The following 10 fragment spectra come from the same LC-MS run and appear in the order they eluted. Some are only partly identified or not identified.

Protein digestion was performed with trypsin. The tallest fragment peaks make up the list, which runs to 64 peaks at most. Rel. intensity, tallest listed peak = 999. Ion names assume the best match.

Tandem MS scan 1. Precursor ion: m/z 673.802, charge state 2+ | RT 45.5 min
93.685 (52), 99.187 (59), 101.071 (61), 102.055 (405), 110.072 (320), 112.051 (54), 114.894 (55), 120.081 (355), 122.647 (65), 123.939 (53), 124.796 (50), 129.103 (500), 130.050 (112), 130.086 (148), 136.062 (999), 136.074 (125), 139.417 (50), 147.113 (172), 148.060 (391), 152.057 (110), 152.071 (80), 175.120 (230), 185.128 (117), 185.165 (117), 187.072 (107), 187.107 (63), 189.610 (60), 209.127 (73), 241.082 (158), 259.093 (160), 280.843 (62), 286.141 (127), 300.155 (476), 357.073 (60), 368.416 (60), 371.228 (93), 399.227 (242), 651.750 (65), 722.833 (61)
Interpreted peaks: imm Q = 101.071; imm E = 102.055; y1-H2O = 130.050; y1 = 148.060; b2 = 185.128; y2-H2O = 259.093; ADV internal = 286.141; b3 = 300.155; a4 = 371.228; b4 = 399.227
Likeliest peptide: LADVIEDGEQEE
Match probability: 75%
Close rivals: something unlisted (confidence 25%)
Precursor neutral mass: 1345.589 Da

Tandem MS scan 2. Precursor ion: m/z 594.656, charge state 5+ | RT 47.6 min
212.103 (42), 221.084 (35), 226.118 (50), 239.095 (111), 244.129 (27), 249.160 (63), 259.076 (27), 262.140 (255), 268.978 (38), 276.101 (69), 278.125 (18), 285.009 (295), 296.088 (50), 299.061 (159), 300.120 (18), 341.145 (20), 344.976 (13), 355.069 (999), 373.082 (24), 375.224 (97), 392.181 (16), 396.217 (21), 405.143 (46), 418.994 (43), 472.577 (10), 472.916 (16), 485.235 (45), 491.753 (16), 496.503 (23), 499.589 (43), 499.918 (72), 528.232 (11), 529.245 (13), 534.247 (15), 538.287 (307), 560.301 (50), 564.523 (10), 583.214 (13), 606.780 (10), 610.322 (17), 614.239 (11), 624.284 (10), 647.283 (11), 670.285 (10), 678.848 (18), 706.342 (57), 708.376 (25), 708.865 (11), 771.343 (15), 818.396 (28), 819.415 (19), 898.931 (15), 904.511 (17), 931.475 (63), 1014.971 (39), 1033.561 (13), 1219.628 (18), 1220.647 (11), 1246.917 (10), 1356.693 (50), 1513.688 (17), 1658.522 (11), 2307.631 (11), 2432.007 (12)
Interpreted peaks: y2 = 276.101; y3 = 405.143; b15^2 = 898.931
Likeliest peptide: NLKQWTYASEFGQDQGSHDGEWEC[+57.0215]P
Match probability: 60%
Close rivals: something unlisted (confidence 40%)
Precursor neutral mass: 2968.244 Da

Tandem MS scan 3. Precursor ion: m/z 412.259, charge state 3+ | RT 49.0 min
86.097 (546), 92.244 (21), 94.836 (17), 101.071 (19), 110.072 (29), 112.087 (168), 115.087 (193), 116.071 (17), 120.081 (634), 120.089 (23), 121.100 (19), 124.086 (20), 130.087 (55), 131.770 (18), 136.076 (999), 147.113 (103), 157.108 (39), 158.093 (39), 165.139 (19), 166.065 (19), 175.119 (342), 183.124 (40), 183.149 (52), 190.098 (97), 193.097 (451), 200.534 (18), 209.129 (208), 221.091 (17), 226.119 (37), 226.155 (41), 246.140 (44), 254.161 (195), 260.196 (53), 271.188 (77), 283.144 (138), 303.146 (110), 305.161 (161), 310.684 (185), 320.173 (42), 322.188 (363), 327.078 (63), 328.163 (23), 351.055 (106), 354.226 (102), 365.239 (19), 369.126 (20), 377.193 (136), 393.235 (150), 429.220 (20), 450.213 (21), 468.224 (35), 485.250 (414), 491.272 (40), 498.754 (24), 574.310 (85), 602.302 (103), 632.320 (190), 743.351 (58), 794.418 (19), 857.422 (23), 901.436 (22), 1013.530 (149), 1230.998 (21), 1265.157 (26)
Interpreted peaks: imm L/I = 86.097; imm H = 110.072; imm R-NH3 = 112.087; y1-NH3 = 130.087; y1 = 147.113; y2 = 260.196; b5^2 = 310.684; a3 = 365.239; b3 = 393.235
Likeliest peptide: RVHINILEIK
Match probability: 25%
Close rivals: something unlisted (confidence 75%)
Precursor neutral mass: 1233.755 Da

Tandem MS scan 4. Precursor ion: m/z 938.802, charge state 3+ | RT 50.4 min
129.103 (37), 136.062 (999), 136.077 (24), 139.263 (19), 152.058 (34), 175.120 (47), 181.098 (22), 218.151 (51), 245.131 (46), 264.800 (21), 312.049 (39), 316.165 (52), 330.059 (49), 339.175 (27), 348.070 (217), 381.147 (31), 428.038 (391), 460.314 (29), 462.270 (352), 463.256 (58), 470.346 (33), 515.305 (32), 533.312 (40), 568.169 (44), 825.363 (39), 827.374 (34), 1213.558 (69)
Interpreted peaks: no ion series assigned
Likeliest peptide: unidentified
Precursor neutral mass: 2813.384 Da

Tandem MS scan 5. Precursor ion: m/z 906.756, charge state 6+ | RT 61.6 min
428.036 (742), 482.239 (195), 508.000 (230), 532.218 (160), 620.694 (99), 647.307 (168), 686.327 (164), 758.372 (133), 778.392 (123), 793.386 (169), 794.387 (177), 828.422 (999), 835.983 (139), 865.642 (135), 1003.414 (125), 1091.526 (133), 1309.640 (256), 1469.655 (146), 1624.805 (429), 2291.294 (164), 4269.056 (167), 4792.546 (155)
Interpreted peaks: no ion series assigned
Likeliest peptide: not identified
Precursor neutral mass: 5434.492 Da

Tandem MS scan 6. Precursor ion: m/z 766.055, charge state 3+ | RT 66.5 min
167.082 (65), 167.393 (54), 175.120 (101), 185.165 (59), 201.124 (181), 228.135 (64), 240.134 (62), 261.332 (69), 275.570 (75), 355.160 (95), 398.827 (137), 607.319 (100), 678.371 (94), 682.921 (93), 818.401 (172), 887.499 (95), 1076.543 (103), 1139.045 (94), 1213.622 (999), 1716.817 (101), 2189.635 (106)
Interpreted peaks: y1 = 175.120; IS internal = 201.124; b4-H2O = 355.160; y11^2 = 607.319; y7 = 818.401; y11 = 1213.622
Likeliest peptide: DGISYTFSIVPNALGKDDEVR
Match probability: 60%
Close rivals: something unlisted (confidence 40%)
Precursor neutral mass: 2295.143 Da

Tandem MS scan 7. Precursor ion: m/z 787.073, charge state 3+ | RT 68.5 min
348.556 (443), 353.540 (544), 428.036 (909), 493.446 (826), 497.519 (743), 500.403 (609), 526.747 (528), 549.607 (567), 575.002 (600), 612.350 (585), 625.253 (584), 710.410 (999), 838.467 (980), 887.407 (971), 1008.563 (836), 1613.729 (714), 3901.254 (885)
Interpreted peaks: y5 = 710.410; y6 = 838.467; y8 = 1008.563
Likeliest peptide: VPYNFLEVNM[+15.9949]QGIQVWHLR
Match probability: 60%
Close rivals: something unlisted (confidence 40%)
Precursor neutral mass: 2358.197 Da

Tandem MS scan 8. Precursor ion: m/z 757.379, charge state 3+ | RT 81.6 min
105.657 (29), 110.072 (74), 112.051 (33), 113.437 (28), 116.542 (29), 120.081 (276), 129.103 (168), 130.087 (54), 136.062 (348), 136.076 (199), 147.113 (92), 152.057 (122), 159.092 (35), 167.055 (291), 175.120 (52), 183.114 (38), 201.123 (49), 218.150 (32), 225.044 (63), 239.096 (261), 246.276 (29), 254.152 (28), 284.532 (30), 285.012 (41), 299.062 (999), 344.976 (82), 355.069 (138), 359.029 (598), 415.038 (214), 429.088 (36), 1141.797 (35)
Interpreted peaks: no ion series assigned
Likeliest peptide: not identified
Precursor neutral mass: 2269.115 Da

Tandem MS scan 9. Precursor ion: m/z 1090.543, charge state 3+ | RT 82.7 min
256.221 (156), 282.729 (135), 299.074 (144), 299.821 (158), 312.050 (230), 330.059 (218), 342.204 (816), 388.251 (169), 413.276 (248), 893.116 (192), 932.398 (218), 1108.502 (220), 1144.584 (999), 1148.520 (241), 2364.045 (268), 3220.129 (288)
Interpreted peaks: b3 = 342.204; y3 = 388.251; y10 = 1144.584
Likeliest peptide: LLDVPFTM[+15.9949]ADATTLTEAGYVGEDVENIIQK
Match probability: 60%
Close rivals: something unlisted (confidence 40%)
Precursor neutral mass: 3268.607 Da

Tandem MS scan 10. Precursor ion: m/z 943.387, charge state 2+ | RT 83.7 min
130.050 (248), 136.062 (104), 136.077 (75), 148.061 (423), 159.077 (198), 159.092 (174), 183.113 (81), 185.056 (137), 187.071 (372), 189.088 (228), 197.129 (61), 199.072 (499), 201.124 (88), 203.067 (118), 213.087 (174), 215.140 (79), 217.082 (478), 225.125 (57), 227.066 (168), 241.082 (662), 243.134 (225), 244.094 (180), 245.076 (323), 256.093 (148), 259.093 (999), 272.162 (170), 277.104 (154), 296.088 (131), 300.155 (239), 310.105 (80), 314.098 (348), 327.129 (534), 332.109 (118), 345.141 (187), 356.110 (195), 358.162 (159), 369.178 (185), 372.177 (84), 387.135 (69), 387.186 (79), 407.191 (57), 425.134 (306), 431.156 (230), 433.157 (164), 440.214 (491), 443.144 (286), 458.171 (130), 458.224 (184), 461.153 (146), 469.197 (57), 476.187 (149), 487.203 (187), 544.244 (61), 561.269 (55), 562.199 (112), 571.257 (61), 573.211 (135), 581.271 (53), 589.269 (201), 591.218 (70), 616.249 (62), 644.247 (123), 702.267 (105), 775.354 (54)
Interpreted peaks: no ion series assigned
Likeliest peptide: no peptide assigned
Precursor neutral mass: 1884.759 Da